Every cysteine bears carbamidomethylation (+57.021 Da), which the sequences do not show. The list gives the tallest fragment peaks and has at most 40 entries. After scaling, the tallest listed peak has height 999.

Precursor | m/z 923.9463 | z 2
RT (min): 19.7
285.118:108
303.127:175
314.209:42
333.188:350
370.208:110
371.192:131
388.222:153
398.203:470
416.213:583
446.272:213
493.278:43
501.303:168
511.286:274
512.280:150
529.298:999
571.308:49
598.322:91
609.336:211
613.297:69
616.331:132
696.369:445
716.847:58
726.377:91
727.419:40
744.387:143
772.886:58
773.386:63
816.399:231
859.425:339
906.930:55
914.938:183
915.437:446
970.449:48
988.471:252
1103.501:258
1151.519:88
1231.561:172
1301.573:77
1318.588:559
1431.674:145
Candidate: TNSLISQDEYSYISAR
Chance of being right: 99%
Modifications: none
Elemental formula: C79H123N21O30
Calculated mass: 1845.8745 Da
Share of listed intensity explained: 90%
Bonds covered: 12 of 15
Species: Pichia kluyveri
Peak identities: {"b5": 529.298, "b4": 416.213, "y11": 1318.588, "b4-H2O": 398.203, "prec-NH3^2": 915.437, "y6": 696.369, "y3": 333.188, "b8": 859.425, "b5-H2O": 511.286, "y9": 1103.501, "b9": 988.471, "y14^2": 816.399, "y4": 446.272, "y5": 609.336, "prec-H2O^2": 914.938, "b3": 303.127, "y10": 1231.561, "a5": 501.303, "y12": 1431.674, "b7": 744.387, "b6": 616.331, "b3-H2O": 285.118, "b6-H2O": 598.322, "b7-H2O": 726.377, "b10": 1151.519, "y11-NH3": 1301.573, "y13^2 M+1": 773.386, "y13^2": 772.886, "b9-H2O": 970.449, "internal-SLI": 314.209}

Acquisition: The study's record names Pichia kudriavzevii and Pichia kluyveri. Recorded for this sample: material: cells from culture; treatment: mono-culture. Digestion: trypsin. Mass spectrometer used: timsTOF Pro.